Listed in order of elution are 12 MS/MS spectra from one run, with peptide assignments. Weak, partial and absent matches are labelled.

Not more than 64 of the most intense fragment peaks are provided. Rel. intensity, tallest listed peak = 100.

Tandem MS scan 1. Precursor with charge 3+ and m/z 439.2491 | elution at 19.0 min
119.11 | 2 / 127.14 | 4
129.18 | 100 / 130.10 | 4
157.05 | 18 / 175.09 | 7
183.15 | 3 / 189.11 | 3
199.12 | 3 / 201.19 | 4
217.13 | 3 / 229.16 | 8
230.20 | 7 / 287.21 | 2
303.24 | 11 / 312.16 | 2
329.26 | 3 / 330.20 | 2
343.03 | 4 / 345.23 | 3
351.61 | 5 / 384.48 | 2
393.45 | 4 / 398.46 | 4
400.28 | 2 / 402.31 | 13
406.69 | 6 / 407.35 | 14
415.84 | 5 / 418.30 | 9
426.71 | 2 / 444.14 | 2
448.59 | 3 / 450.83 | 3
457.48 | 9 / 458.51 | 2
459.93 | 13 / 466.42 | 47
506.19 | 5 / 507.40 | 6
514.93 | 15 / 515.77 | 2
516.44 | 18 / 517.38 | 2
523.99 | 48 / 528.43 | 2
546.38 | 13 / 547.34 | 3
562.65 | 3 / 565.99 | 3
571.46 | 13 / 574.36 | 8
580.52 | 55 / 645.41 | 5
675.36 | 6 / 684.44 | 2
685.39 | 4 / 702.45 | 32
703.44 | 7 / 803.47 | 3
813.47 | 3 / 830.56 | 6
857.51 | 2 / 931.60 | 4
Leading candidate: GVLDTQGVKDRK
Conf.: probable, 90%
Precursor error: -0.1 ppm
Interpreted peaks:
| m/z | ion |
|---|---|
| 303.24 | y2 |
| 418.30 | y3 |
| 546.38 | y4 |
| 645.41 | y5 |
| 702.45 | y6 |
| 830.56 | y7 |
| 415.84 | y7++ |
| 931.60 | y8 |
| 466.42 | y8++ |
| 523.99 | y9++ |
| 580.52 | y10++ |
| 157.05 | b2 |
| 507.40 | b10++ |
| 400.28 | y3-H2O |
| 528.43 | y4-H2O |
| 684.44 | y6-H2O |
| 457.48 | y8-H2O++ |
| 514.93 | y9-H2O++ |
| 571.46 | y10-H2O++ |
| 129.18 | a2 or y1-H2O |
| 229.16 | y6-H2O+++ or y6-NH3+++ |
| 547.34 | y4 isotope |
| 703.44 | y6 isotope |

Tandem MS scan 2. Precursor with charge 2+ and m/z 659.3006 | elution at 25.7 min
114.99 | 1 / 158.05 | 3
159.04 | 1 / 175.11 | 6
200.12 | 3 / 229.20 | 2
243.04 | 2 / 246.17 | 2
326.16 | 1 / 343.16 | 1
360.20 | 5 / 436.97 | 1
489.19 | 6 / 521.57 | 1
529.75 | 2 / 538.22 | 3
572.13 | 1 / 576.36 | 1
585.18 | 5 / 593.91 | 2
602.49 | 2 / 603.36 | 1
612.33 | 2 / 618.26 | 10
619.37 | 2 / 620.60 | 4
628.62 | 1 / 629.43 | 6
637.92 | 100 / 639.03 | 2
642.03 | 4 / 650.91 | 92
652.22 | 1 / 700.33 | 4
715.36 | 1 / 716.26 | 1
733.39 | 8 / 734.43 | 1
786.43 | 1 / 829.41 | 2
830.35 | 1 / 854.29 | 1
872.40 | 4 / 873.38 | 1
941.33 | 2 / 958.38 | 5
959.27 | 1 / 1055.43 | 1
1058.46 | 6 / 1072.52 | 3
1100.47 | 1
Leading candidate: (+43.01)-AQWRDEENAR
Conf.: probable, 90%
Precursor error: +0.7 ppm; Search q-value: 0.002
Interpreted peaks:
| m/z | ion |
|---|---|
| 175.11 | y1 |
| 246.17 | y2 |
| 360.20 | y3 |
| 489.19 | y4 |
| 618.26 | y5 |
| 733.39 | y6 |
| 538.22 | y8++ |
| 243.04 | b2 |
| 585.18 | b4 |
| 700.33 | b5 |
| 829.41 | b6 |
| 958.38 | b7 |
| 1072.52 | b8 |
| 158.05 | y1-NH3 |
| 872.40 | y7-NH3 |
| 1058.46 | y8-NH3 |
| 619.37 | y5 isotope |
| 734.43 | y6 isotope |
| 873.38 | y7-NH3 isotope |
| 959.27 | b7 isotope |

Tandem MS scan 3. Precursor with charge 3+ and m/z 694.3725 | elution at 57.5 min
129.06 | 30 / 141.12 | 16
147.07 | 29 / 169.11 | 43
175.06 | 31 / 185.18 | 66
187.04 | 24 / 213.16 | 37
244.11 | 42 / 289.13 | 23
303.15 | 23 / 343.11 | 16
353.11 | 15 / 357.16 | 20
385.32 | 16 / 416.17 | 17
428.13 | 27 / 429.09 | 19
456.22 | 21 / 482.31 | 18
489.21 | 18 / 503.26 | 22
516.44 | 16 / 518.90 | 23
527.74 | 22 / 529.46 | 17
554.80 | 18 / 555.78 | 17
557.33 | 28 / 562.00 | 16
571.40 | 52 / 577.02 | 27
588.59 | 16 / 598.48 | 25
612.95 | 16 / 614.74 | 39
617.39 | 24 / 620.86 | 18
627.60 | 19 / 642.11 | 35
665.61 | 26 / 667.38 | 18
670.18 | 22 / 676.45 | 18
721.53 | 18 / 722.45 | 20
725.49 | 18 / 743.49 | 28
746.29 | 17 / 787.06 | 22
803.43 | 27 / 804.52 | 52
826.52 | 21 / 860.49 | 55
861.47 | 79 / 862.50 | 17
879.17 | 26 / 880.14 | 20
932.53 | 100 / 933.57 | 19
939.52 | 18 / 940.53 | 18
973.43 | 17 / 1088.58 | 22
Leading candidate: AKGSNVPATIPALGGEQSLNR selected as M+1
Conf.: likely, 80%
Close rivals: AKGSN(+0.98)VPATIPALGGEQSLNR, unlikely, 5%
Either deamidation, or the instrument picked a heavier isotope.
Protein match: RNA polymerase sigma factor RpoH (rpoH, A0A147IML1); Position in protein: 2-22
Interpreted peaks (best match):
| m/z | ion |
|---|---|
| 175.06 | y1 |
| 289.13 | y2 |
| 489.21 | y4 |
| 617.39 | y5 |
| 746.29 | y6 |
| 803.43 | y7 |
| 860.49 | y8 |
| 973.43 | y9 |
| 571.40 | y11++ |
| 129.06 | b3++ |
| 557.33 | b6 |
| 725.49 | b8 |
| 826.52 | b9 |
| 939.52 | b10 |
| 518.90 | b11++ |
| 554.80 | b12++ |

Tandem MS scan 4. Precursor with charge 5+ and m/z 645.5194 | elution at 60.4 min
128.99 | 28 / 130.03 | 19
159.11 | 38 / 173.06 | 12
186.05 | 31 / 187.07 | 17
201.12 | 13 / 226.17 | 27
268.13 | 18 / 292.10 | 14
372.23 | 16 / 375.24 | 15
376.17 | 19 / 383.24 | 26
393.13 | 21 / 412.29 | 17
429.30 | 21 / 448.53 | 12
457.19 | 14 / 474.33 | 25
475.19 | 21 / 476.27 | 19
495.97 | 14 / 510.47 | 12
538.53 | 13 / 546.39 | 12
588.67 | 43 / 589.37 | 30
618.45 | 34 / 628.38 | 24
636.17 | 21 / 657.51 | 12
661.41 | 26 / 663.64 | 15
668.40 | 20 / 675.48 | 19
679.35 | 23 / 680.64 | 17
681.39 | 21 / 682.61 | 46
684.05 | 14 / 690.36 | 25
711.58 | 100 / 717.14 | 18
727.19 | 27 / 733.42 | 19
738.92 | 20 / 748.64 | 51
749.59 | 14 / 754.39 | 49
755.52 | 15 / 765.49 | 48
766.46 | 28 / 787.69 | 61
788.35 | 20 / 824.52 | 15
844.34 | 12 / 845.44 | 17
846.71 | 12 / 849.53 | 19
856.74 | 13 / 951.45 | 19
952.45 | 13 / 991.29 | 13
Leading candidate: QYTVWGQVESGM(+15.99)EHVDALPKGEPPRNPGK selected as M+1
Conf.: confident, 98%
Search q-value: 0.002
Interpreted peaks:
| m/z | ion |
|---|---|
| 668.40 | y6 |
| 765.49 | y7 |
| 951.45 | y9 |
| 856.74 | y16++ |
| 663.64 | y18+++ |
| 682.61 | y19+++ |
| 711.58 | y20+++ |
| 754.39 | y21+++ |
| 292.10 | b2 |
| 393.13 | b3 |
| 618.45 | b11++ |
| 186.05 | y2-H2O |
| 375.24 | b3-H2O |
| 376.17 | b3-NH3 |
| 474.33 | b4-H2O |
| 845.44 | b7-H2O |
| 787.69 | y22+++ or y15++ |
| 159.11 | Imm-W |
| 766.46 | y7 isotope |
| 952.45 | y9 isotope |

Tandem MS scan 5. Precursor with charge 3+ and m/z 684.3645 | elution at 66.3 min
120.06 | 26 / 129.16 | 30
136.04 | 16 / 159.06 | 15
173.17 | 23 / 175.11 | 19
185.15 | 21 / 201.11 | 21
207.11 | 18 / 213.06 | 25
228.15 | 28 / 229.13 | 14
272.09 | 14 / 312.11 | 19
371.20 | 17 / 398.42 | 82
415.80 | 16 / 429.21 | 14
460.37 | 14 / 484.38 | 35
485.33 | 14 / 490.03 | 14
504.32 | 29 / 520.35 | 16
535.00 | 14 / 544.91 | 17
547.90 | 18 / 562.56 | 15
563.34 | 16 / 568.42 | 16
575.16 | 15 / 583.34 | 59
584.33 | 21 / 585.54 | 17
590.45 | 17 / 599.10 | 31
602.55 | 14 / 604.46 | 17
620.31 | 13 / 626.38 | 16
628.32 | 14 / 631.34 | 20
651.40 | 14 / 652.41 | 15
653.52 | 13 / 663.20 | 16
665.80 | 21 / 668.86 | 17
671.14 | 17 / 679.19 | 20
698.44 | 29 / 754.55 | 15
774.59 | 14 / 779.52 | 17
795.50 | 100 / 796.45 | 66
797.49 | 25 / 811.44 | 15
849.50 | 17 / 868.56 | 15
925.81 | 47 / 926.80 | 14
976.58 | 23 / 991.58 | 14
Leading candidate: VTIERPNGAEGMPDVIVPR selected as M+1
Conf.: possible, 60%
Close rivals: VTIERPN(+0.98)GAEGMPDVIVPR, unlikely, 35%
Either deamidation, or the instrument picked a heavier isotope.
Protein match: Beta sliding clamp (dnaN, A0ABU5LNB3); Position in protein: 184-202
Interpreted peaks (best match):
| m/z | ion |
|---|---|
| 175.11 | y1 |
| 272.09 | y2 |
| 371.20 | y3 |
| 484.38 | y4 |
| 583.34 | y5 |
| 698.44 | y6 |
| 795.50 | y7 |
| 398.42 | y7++ |
| 925.81 | y17++ |
| 201.11 | b2 |
| 628.32 | b12++ |
| 849.50 | b8-H2O |
| 173.17 | a2 |
| 485.33 | y4 isotope |
| 584.33 | y5 isotope |
| 796.45 | y7 isotope |

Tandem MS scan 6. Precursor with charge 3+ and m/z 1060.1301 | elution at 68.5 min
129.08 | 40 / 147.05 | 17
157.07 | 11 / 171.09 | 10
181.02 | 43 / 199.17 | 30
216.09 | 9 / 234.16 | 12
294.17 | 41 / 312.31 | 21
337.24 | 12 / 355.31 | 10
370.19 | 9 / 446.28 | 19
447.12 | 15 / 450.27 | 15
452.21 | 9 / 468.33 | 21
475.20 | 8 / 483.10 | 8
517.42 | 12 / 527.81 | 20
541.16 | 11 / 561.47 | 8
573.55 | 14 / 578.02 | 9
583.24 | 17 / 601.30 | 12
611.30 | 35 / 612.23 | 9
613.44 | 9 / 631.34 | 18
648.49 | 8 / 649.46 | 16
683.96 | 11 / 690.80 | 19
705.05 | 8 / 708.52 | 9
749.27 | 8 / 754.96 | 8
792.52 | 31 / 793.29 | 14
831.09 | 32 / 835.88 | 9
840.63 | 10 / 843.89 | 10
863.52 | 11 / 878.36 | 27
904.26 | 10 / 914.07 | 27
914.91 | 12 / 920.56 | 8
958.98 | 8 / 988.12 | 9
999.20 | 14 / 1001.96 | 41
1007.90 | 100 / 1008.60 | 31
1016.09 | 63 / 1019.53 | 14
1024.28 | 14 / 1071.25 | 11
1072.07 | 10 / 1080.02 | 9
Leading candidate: GVPTIYSGDEQGFAGDGNDQDAREDMFASK selected as M+1
Conf.: confident, 99%
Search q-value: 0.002
Interpreted peaks:
| m/z | ion |
|---|---|
| 147.05 | y1 |
| 234.16 | y2 |
| 452.21 | y4 |
| 583.24 | y5 |
| 527.81 | y9++ |
| 649.46 | y11++ |
| 792.52 | y14++ |
| 878.36 | y16++ |
| 914.07 | y17++ |
| 1016.09 | y19++ |
| 1080.02 | y20++ |
| 904.26 | y25+++ |
| 1007.90 | y28+++ |
| 157.07 | b2 |
| 355.31 | b4 |
| 468.33 | b5 |
| 631.34 | b6 |
| 1019.53 | b10 |
| 216.09 | y2-H2O |
| 754.96 | y13-H2O++ |
| 337.24 | b4-H2O |
| 450.27 | b5-H2O |
| 129.08 | a2 or y1-H2O |

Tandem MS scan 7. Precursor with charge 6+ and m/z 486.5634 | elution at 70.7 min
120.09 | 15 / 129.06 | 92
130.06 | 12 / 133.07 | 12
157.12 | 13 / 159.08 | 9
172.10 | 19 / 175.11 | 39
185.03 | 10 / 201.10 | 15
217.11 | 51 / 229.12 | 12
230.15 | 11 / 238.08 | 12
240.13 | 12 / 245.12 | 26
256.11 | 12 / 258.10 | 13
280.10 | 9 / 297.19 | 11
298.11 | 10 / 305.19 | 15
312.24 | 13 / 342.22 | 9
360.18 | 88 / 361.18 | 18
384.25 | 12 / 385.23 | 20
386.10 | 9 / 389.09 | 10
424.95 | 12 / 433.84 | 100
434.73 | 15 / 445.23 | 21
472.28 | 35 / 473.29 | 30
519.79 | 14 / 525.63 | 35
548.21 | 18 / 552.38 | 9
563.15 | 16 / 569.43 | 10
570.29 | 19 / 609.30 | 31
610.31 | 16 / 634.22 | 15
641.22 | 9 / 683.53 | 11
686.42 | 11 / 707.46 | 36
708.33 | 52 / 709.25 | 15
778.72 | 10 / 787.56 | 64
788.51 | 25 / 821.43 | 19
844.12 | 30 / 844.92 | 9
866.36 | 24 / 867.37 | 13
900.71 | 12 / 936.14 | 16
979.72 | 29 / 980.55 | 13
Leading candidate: MLDLAGEKPSALLC(+57.02)FERDPC(+57.02)HC(+57.02)HR selected as M+2
Conf.: confident, 99%
Interpreted peaks:
| m/z | ion |
|---|---|
| 175.11 | y1 |
| 312.24 | y2 |
| 472.28 | y3 |
| 609.30 | y4 |
| 305.19 | y4++ |
| 385.23 | y5++ |
| 866.36 | y6 |
| 433.84 | y6++ |
| 569.43 | y8++ |
| 707.46 | y10++ |
| 787.56 | y11++ |
| 844.12 | y12++ |
| 900.71 | y13++ |
| 936.14 | y14++ |
| 979.72 | y15++ |
| 245.12 | b2 |
| 360.18 | b3 |
| 217.11 | a2 |
| 445.23 | a4 |
| 120.09 | Imm-F |
| 361.18 | b3 isotope |
| 610.31 | y4 isotope |
| 867.37 | y6 isotope |

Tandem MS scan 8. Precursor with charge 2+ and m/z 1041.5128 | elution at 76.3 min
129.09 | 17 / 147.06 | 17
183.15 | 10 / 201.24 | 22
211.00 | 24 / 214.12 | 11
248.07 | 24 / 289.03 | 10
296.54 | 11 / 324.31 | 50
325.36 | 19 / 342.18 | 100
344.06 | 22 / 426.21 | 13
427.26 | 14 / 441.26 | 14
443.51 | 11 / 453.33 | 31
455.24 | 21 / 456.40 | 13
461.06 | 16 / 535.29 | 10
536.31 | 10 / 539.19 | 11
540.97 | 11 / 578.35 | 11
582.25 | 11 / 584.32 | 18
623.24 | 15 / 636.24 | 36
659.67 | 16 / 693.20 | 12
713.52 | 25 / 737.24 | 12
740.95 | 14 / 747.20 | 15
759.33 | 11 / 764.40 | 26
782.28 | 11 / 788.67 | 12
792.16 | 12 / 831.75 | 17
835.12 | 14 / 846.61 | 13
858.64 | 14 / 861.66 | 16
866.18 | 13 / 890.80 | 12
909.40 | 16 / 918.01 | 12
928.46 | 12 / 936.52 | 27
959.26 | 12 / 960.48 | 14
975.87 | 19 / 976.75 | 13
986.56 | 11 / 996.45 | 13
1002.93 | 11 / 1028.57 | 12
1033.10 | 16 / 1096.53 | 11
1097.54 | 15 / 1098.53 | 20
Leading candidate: MPLLEQC(+57.02)IC(+57.02)TAQTSSLTK selected as M+1
Conf.: probable, 95%
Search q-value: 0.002; Protein match: LysR family transcriptional regulator (HKX05_05185, A0A7Y7UTR2); Position in protein: 116-133
Interpreted peaks:
| m/z | ion |
|---|---|
| 147.06 | y1 |
| 248.07 | y2 |
| 535.29 | y5 |
| 636.24 | y6 |
| 764.40 | y7 |
| 936.52 | y9 |
| 1096.53 | y10 |
| 342.18 | b3 |
| 455.24 | b4 |
| 584.32 | b5 |
| 129.09 | y1-H2O |
| 211.00 | b2-H2O |
| 427.26 | a4 |

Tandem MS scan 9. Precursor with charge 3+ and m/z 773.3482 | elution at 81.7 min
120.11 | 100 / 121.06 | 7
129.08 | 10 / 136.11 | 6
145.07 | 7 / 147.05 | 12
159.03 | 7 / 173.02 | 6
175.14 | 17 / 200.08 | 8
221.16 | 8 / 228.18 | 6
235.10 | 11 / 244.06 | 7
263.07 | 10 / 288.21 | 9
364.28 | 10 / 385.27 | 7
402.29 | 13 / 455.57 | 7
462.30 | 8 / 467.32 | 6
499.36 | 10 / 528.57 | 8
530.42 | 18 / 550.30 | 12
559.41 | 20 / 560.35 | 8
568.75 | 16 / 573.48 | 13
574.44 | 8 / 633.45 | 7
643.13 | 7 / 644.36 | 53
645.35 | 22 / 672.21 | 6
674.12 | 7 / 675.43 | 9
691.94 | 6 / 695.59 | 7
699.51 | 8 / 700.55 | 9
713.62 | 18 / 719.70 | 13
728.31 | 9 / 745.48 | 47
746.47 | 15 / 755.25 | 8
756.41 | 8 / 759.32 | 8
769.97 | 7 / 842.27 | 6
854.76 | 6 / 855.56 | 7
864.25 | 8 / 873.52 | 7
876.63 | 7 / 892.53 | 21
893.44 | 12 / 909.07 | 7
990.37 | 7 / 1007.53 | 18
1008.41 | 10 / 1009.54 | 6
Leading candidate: SGTNEFHGEGFFDFTNQNLR selected as M+1
Conf.: probable, 90%
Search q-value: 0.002; Protein match: TonB-dependent receptor (N4G62_12820, A0ABU5LSJ4); Position in protein: 273-292
Interpreted peaks:
| m/z | ion |
|---|---|
| 175.14 | y1 |
| 288.21 | y2 |
| 402.29 | y3 |
| 530.42 | y4 |
| 644.36 | y5 |
| 745.48 | y6 |
| 892.53 | y7 |
| 1007.53 | y8 |
| 145.07 | b2 |
| 713.62 | b13++ |
| 385.27 | y3-NH3 |
| 228.18 | b3-H2O |
| 756.41 | b7-NH3 |
| 573.48 | b11-H2O++ |
| 120.11 | Imm-F |
| 645.35 | y5 isotope |
| 746.47 | y6 isotope |
| 893.44 | y7 isotope |
| 1008.41 | y8 isotope |

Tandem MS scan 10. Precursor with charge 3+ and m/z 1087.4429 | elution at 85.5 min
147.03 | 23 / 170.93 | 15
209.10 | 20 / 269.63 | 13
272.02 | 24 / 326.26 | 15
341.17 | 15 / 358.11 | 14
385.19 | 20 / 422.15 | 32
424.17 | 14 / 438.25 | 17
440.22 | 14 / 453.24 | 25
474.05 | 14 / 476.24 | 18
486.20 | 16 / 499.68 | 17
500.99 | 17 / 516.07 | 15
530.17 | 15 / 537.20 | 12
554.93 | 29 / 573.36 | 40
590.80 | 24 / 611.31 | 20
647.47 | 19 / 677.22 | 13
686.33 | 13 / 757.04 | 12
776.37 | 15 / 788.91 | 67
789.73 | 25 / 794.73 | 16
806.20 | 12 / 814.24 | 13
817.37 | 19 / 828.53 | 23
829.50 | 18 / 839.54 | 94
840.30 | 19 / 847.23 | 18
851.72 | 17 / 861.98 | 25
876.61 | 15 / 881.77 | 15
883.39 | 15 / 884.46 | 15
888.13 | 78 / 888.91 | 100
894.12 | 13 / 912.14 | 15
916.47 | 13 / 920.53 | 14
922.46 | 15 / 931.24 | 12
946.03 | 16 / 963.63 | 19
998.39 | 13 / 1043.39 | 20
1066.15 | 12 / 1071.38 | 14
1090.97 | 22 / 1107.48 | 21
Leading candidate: LGVDMGISWSC(+57.02)YDPTPEGLHC(+57.02)GEC(+57.02)DSC(+57.02)R selected as M+2
Conf.: confident, 99%
Protein match: 7-cyano-7-deazaguanine synthase (queC, A0ABU5LU65); Position in protein: 181-208
Interpreted peaks:
| m/z | ion |
|---|---|
| 422.15 | y3 |
| 537.20 | y4 |
| 883.39 | y7 |
| 1043.39 | y8 |
| 590.80 | y9++ |
| 647.47 | y10++ |
| 788.91 | y13++ |
| 839.54 | y14++ |
| 888.13 | y15++ |
| 170.93 | b2 |
| 385.19 | b4 |
| 516.07 | b5 |
| 573.36 | b6 |
| 686.33 | b7 |

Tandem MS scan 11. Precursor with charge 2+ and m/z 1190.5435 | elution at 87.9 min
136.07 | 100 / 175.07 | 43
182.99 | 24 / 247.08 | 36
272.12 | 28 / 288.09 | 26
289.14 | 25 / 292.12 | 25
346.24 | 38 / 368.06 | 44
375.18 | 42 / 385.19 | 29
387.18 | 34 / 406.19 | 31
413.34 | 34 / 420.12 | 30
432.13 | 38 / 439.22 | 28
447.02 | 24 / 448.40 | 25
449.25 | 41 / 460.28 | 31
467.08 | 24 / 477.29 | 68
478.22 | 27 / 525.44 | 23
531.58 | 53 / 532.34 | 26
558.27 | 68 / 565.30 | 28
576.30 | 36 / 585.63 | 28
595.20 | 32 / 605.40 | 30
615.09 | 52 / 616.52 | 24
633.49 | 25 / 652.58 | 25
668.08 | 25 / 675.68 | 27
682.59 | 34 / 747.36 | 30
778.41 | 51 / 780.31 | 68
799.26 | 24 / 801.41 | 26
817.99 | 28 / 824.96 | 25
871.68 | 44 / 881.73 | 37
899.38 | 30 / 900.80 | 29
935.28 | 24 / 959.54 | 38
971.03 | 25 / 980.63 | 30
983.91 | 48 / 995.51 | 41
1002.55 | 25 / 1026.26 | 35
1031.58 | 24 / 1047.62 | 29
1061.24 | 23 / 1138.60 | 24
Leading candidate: GAYAGGVGYFSPDGSMDSC(+57.02)IVLR selected as M+1
Conf.: probable, 90%
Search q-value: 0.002
Interpreted peaks:
| m/z | ion |
|---|---|
| 175.07 | y1 |
| 288.09 | y2 |
| 387.18 | y3 |
| 747.36 | y6 |
| 980.63 | y18++ |
| 292.12 | b3 |
| 420.12 | b5 |
| 477.29 | b6 |
| 576.30 | b7 |
| 633.49 | b8 |
| 558.27 | b7-H2O |
| 778.41 | b9-H2O |
| 605.40 | a8 |
| 136.07 | Imm-Y |
| 478.22 | b6 isotope |

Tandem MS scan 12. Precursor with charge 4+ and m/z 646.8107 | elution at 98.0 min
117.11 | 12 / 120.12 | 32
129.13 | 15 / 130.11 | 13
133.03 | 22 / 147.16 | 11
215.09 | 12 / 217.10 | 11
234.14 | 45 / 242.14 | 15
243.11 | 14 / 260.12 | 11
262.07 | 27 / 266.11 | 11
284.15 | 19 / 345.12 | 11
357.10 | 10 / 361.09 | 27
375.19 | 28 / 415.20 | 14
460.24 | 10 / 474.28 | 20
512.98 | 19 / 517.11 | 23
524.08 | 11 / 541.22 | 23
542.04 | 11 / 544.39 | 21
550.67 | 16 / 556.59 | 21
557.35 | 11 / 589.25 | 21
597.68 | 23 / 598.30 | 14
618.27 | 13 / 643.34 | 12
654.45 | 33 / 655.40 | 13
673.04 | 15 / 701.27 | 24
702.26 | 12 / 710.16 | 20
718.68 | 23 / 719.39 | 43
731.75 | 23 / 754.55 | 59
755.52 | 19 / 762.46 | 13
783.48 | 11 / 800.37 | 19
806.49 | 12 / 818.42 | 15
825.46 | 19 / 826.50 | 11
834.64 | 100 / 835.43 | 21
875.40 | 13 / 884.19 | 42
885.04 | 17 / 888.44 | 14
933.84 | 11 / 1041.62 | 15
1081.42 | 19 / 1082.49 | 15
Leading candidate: unknown

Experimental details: The study covers Rhizobium sp. Leaf68 and Sphingomonas sp. Leaf257. Digestion: trypsin. Instrument: Orbitrap Fusion, HCD. Fragment tolerance: 0.5 m/z.